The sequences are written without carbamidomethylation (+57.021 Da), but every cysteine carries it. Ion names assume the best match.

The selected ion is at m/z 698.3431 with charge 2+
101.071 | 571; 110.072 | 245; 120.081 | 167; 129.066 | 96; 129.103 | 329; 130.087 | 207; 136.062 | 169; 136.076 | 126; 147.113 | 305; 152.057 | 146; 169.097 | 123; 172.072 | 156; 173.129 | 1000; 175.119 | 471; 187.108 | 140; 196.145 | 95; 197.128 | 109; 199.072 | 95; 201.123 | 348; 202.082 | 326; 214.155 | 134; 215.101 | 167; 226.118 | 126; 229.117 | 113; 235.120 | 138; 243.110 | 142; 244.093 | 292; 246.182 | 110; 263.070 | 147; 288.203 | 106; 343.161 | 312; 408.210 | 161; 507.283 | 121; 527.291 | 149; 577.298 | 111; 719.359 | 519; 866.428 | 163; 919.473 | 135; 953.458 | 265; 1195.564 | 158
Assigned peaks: 147.113 y1, 408.210 y4, 507.283 y5, 719.359 y7, 866.428 y8, 953.458 y9, 1195.564 y12, 201.123 b2, 129.103 y1-H2O, 130.087 y1-NH3, 173.129 a2, 243.110 int. NGA, 120.081 immonium F
Peptide: TVNGASFPDVSSSK - firm
Calculated monoisotopic mass: 1394.6678 Da
Mass error: +2.8 ppm
Intensity explained: 44%
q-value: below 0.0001
Taxon: Caenorhabditis elegans
Measured neutral mass: 1394.672 Da
Order not shown by the fragments: T1-V2, N3-A5, P8-D9

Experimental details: Organisms in this study: Caenorhabditis elegans and Homo sapiens. Proteins were subjected to digestion with trypsin. Instrument: Q Exactive HF (fragmentation by HCD).